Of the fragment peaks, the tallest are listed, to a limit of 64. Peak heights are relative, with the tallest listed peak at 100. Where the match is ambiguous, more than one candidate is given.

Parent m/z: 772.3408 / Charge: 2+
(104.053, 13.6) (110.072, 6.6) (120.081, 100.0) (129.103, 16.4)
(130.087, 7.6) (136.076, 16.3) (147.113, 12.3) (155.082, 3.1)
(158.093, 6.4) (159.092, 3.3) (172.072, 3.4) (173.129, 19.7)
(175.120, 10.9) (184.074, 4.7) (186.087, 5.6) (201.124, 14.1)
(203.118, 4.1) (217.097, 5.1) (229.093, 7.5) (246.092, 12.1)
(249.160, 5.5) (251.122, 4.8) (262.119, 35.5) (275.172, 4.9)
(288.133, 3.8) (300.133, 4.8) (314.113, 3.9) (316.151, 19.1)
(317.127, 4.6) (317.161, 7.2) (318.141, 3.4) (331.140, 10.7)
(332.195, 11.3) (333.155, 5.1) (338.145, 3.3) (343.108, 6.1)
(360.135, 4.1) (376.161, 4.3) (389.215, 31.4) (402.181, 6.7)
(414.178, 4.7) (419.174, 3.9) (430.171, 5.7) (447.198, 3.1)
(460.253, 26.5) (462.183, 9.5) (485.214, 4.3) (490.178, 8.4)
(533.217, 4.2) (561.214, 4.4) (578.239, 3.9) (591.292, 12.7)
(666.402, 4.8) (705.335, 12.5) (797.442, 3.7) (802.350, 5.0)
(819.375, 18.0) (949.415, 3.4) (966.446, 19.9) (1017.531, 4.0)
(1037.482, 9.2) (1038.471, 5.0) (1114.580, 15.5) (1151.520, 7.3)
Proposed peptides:
#1 GGFMNAFNNMAGGGAK [high, 99%]
Error: -2.4 ppm; Intensity explained: 67%; Bonds covered: 12 of 15; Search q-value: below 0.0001; Protein: Uncharacterized protein (NCU07287, Q7S980); Location: 137-152; Order taken from the database: G1-F3, G14-A15
Identified fragments:
120.081 imm. F
262.119 b3
389.215 y5
460.253 y6
966.446 y10
819.375 y9
129.103 y1-H2O
201.124 y2-NH3
104.053 imm. M
591.292 y7
705.335 y8
147.113 y1
246.092 internal MN
332.195 y4
1037.482 y11
490.178 b5-NH3
130.087 y1-NH3
229.093 internal NN
1151.520 y12
158.093 internal NA-CO
186.087 internal NA
333.155 internal NAF
802.350 y9-NH3
275.172 y3
317.127 internal MNA
561.214 b6-NH3
376.161 internal FNN
360.135 internal NNM
578.239 b6
949.415 y10-NH3
172.072 internal GGG
447.198 internal NAFN

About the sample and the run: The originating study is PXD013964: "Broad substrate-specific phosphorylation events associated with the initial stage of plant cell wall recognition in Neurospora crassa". The material is from Neurospora crassa. The protein sample was treated with trypsin for digestion. For these measurements the instrument was Q Exactive.